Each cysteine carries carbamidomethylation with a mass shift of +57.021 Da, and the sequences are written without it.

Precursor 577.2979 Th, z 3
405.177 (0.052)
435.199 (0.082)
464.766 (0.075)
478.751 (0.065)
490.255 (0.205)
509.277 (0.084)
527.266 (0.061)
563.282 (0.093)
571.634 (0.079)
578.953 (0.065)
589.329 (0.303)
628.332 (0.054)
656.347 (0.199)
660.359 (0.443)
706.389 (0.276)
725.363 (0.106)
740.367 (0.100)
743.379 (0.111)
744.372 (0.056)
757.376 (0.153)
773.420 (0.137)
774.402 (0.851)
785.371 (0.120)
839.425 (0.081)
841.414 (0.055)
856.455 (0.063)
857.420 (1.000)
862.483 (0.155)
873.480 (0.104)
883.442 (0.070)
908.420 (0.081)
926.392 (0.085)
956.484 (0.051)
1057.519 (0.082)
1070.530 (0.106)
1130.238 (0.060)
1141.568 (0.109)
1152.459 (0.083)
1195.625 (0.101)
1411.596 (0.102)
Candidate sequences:
- KPAPDFSNVNAVVN(deam)EK, high
Modified residues: deamidation on N14 | Theoretical neutral mass: 1728.8683 Da | Share of listed intensity explained: 70% | Backbone bonds with an ion: 8 of 15 | Observed mass: 1728.872 Da
Fragment ions: 857.420: b8 | 774.402: y7 | 660.359: y6 | 589.329: y5 | 490.255: y4 | 656.347: b6 | 757.376: y7-NH3 | 743.379: b7 | 1141.568: b11 | 1070.530: b10 | 725.363: b7-H2O | 873.480: y8 | 509.277: b5 | 1057.519: y10-NH3 | 839.425: b8-H2O | 571.634: parent-NH3^3 | 478.751: b9^2 | 856.455: y8-NH3 | 527.266: b10-NH3^2 | 744.372: y14-NH3^2 | 956.484: b9

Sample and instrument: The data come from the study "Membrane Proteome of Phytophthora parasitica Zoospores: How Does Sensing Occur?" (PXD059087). Origin (species): Phytophthora nicotianae. Conditions of this sample: material: zoospore flagella membrane fraction; time: zoospore stage; medium: V8 liquid medium, then 2% water agar for 7 days, zoospores released in water; extract: membrane-enriched (Mem-PER), SDS-PAGE gel band in-gel tryptic digest. Proteins were subjected to digestion with trypsin. Recorded on timsTOF Pro.